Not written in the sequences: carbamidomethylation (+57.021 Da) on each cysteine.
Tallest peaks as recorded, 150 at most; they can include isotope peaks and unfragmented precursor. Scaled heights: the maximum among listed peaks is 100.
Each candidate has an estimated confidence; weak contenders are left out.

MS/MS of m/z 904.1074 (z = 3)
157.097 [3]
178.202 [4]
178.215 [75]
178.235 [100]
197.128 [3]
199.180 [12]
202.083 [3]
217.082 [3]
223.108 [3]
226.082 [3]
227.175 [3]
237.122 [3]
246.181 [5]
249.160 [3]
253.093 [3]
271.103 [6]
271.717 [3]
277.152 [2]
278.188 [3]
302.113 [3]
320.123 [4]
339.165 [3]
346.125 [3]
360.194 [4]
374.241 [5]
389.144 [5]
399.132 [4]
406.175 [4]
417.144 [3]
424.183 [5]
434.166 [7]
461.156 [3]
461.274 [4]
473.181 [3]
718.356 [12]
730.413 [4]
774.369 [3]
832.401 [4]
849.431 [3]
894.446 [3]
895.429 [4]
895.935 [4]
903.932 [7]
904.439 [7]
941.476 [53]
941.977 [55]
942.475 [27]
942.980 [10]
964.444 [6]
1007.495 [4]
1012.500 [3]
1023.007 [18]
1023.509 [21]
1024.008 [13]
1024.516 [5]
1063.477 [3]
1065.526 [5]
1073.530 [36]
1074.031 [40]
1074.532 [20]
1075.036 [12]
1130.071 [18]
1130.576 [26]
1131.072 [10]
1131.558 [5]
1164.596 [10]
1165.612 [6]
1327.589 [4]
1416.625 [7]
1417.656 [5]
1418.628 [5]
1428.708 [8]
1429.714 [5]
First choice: GGSSYITYPVLRPQQACNPCSGAVK
ID confidence: 99%
Modifications: only the fixed ones; Elemental formula: C116H184N34O37S2; Calculated monoisotopic mass: 2709.3003 Da; Share of listed intensity explained: 54%; Cleavages seen: 12 of 24; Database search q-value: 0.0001; Stretches of unproven order: G1-S3, S4-Y5, P9-R12, P13-Q15, A16-C17, P19-C20, G22-A23, V24-K25
Fragment ions: {"246.181": "y2", "374.241": "y4", "461.274": "y5", "718.356": "y7", "832.401": "y8", "1063.477": "y10", "1416.625": "y13", "941.476": "y17++", "1023.007": "y18++", "1073.530": "y19++", "1130.071": "y20++", "202.083": "b3", "271.103": "b4-H2O", "434.166": "b5-H2O", "1007.495": "b10-H2O", "360.194": "YPV internal", "473.181": "PCSGA internal", "941.977": "y17++ isotope", "942.475": "y17++ 2nd isotope", "942.980": "y17++ 3rd isotope", "1023.509": "y18++ isotope", "1024.008": "y18++ 2nd isotope", "1024.516": "y18++ 3rd isotope", "1074.031": "y19++ isotope", "1074.532": "y19++ 2nd isotope", "1075.036": "y19++ 3rd isotope", "1130.576": "y20++ isotope", "1131.072": "y20++ 2nd isotope"}

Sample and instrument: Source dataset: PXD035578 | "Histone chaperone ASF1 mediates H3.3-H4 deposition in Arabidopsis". The sample was prepared from Arabidopsis thaliana. Digestion: trypsin. Dissociation method: HCD.